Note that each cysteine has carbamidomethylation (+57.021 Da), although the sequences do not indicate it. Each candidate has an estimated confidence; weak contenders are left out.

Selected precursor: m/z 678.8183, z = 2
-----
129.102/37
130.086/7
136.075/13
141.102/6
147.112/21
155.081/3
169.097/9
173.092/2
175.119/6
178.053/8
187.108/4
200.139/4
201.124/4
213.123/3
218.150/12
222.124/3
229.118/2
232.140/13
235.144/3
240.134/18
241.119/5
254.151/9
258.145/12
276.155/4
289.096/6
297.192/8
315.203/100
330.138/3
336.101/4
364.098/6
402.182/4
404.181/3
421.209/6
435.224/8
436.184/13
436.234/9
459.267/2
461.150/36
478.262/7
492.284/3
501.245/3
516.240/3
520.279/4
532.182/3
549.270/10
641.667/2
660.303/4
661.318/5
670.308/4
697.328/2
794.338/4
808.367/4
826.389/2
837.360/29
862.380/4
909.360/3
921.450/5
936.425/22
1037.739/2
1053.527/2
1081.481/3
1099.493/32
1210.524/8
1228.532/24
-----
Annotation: 147.112 -> y1, 276.155 -> y2, 436.184 -> y3, 549.270 -> y4, 837.360 -> y6, 936.425 -> y7, 1099.493 -> y8, 1228.532 -> y9, 258.145 -> b2, 421.209 -> b3, 520.279 -> b4, 808.367 -> b6, 921.450 -> b7, 1081.481 -> b8, 1210.524 -> b9, 129.102 -> y1-H2O, 130.086 -> y1-NH3, 660.303 -> y5-NH3, 240.134 -> b2-H2O, 241.119 -> b2-NH3, 404.181 -> b3-NH3, 492.284 -> a4, 670.308 -> p-NH3++, 289.096 -> CQ internal, 402.182 -> CQL internal, 136.075 -> imm. Y
Top hit: KEYVCQLCEK
How sure: 99%
Formula: C57H93N15O19S2
Calculated mass: 1355.6214 Da
Cleavages seen: 8 of 9
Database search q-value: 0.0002
Protein match: Histone-lysine N-methyltransferase NSD2 (Nsd2, Q8BVE8)
Protein positions: 666-675

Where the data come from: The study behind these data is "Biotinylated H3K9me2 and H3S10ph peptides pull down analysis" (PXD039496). This one is from Mus musculus. Proteins were cut into peptides with trypsin. Recorded on Orbitrap Fusion Lumos. Multiply charged fragments may be listed at their singly charged m/z, since the data were charge-deconvoluted.